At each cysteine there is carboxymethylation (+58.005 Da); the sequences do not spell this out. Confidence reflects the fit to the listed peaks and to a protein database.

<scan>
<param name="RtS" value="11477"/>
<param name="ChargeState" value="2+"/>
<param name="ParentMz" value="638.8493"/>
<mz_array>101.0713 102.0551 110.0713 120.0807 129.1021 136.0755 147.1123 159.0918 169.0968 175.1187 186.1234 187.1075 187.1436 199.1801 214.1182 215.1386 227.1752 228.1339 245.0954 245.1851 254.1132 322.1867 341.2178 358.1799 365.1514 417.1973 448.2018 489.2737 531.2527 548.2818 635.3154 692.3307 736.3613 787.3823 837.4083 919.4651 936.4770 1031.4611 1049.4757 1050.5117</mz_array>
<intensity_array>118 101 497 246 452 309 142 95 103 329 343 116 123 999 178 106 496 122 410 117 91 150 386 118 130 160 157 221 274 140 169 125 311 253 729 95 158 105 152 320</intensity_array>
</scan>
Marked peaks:
y1 +R: 175.1187
y2 +F: 322.1867
y4 +PE: 548.2818
y5 +S: 635.3154
y6 +T: 736.3613
y7 +T: 837.4083
y8 +V: 936.4770
y9 +N: 1050.5117
b2 +LL: 227.1752
b3 +N: 341.2178
y4-17: 531.2527
a2: 199.1801
int NV-28: 186.1234
int NV: 214.1182
int LN: 228.1339
imm E: 102.0551
imm F: 120.0807
Peptide: LLNVTTSPEFR [99%]
Precursor error: +1.4 ppm; Backbone bonds with an ion: 8 of 10

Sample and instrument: Species listed for the study: Callithrix jacchus and Mus musculus. Peptides were produced with trypsin as the protease. The fragmentation method was HCD, and the measurements were made on Q Exactive HF-X.